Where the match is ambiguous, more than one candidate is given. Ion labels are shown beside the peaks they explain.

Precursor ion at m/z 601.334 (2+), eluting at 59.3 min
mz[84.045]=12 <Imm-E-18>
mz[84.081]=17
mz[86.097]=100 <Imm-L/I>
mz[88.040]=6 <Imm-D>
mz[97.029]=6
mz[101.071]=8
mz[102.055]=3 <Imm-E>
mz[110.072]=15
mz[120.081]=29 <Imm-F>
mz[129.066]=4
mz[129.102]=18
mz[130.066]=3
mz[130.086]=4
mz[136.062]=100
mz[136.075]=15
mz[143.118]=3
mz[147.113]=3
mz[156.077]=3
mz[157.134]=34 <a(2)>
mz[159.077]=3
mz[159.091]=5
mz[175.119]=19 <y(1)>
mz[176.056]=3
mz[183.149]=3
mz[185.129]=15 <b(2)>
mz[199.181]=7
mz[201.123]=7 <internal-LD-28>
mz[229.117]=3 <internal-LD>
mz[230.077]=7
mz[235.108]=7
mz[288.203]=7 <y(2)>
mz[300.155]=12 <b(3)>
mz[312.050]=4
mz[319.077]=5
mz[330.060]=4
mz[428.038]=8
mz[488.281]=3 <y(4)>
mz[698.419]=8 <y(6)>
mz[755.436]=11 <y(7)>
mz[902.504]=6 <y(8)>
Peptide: ALDFGPIAELR (0.99)
Theoretical neutral mass: 1200.6503 Da; Intensity explained: 52%; Precursor neutral mass: 1200.653 Da

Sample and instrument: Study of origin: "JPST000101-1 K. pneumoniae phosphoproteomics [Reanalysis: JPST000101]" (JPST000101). Material from Klebsiella pneumoniae was analysed. The sample: extract: phosphopeptide enrichment. Peptides were produced with trypsin as the protease. Acquisition instrument: TripleTOF 5600.